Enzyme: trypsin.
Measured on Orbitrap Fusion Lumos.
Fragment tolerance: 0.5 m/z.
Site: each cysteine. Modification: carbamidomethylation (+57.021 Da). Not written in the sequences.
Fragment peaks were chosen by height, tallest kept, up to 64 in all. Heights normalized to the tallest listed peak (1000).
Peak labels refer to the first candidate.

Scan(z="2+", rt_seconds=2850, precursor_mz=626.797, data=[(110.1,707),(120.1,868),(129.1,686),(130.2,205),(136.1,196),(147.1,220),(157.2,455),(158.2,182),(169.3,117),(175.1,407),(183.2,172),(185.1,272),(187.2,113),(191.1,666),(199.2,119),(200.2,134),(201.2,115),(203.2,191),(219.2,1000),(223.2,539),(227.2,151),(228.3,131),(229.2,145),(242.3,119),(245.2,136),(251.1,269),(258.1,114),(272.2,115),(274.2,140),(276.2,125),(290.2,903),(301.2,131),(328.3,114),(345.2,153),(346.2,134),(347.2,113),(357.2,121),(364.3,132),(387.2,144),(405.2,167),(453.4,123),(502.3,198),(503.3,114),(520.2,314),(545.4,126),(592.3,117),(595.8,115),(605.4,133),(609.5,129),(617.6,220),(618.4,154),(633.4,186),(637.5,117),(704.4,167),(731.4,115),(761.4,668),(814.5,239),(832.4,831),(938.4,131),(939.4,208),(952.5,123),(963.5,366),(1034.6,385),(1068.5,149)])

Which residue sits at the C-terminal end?
Lysine, written K.

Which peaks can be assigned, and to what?
147.1 → y1
276.2 → y2
405.2 → y3
520.2 → y4
633.4 → y5
704.4 → y6
761.4 → y7
832.4 → y8
963.5 → y9
1034.6 → y10
219.2 → b2
290.2 → b3
129.1 → y1-H2O
258.1 → y2-H2O
387.2 → y3-H2O
272.2 → b3-H2O
191.1 → a2

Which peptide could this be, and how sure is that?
{"FAAMAGAIDEEK": "99%"}

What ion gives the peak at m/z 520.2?
The ion y4 accounts for m/z 520.2: the last 4 residues (DEEK), charge 1+.

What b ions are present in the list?
b2 and b3.

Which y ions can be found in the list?
y1, y2, y3, y4, y5, y6, y7, y8, y9 and y10.

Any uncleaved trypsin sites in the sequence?
Zero.